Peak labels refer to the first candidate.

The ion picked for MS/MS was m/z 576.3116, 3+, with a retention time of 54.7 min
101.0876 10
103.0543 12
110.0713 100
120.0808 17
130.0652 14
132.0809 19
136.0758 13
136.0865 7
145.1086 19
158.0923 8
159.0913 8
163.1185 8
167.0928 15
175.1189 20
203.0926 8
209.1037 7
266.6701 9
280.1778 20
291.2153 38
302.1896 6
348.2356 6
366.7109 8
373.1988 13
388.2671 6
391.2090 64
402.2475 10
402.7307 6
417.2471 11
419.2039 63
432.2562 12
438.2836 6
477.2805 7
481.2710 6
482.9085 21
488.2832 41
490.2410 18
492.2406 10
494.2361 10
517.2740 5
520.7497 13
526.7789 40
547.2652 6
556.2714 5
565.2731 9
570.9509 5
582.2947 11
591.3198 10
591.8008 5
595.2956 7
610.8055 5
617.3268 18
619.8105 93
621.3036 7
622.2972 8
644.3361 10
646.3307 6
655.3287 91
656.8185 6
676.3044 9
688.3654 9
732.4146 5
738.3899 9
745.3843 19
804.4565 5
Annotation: 291.22 (y1 +K[iTRAQ4plex]), 477.28 (y2 +E[Carbamidomethyl]), 591.32 (y3 +N), 738.39 (y4 +F), 266.67 (b2^2+ +[iTRAQ4plex]-K[iTRAQ4plex]D), 302.19 (b3^2+ +A), 732.41 (b4 +E), 366.71 (b4^2+), 120.08 (imm. F), 159.09 (imm. W), 145.11 (tag ion)
Candidate peptides: {"[iTRAQ4plex]-K[iTRAQ4plex]DAEAWFNE[Carbamidomethyl]K[iTRAQ4plex]": 0.40, "other": 0.60}
Measured neutral mass: 1725.913 Da

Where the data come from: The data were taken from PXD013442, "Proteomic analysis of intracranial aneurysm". Taxon: Homo sapiens. Pooled tissue disrupted in liquid nitrogen, lysed in 0.5% SDS/100 mM TEAB, BCA assay; serum pooled and depleted with MARS-14 column; iTRAQ labelling; LC-MS/MS on LTQ Orbitrap. Sample conditions: material: brain vessel tissue; groups in itraq mix: control and three intracranial aneurysm subgroups (pooled). For digestion, trypsin was used. Instrument: LTQ Orbitrap (fragmentation by HCD).